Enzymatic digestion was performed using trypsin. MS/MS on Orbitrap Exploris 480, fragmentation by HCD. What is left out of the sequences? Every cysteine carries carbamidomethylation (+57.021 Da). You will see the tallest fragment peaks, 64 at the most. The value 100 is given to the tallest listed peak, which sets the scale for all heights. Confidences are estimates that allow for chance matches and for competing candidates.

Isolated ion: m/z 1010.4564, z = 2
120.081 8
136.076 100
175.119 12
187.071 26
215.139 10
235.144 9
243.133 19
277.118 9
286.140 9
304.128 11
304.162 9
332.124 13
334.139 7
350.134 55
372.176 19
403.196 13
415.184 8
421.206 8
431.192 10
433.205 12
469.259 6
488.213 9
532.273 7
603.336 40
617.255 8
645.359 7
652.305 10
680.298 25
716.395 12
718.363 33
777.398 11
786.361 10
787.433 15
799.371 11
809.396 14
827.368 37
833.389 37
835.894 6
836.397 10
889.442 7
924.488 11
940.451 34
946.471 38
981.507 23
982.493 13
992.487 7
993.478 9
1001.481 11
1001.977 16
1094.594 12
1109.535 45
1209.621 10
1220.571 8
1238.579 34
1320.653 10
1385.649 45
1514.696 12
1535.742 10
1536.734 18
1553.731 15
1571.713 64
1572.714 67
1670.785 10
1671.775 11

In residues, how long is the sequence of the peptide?
It contains 17 residues.

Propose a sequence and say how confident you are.
EGYVGEFEYIDDGRWGK 0.99

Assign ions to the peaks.
120.081 imm. F, 136.076 imm. Y, 187.071 b2, 277.118 internal-EF, 286.140 internal-VGE, 332.124 b3-H2O, 334.139 internal-GEF, 350.134 b3, 431.192 b4-H2O, 433.205 internal-VGEF, 488.213 b5-H2O, 603.336 y5, 617.255 b6-H2O, 718.363 y6, 786.361 y13++, 833.389 y7, 835.894 y14++, 836.397 y14++ M+1, 946.471 y8, 1109.535 y9, 1220.571 y10-H2O, 1238.579 y10, 1385.649 y11, 1514.696 y12, 1571.713 y13, 1572.714 y13 M+1, 1670.785 y14, 1671.775 y14 M+1

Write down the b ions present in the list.
b2 and b3.

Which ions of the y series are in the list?
y5, y6, y7, y8, y9, y10, y11, y12, y13 and y14.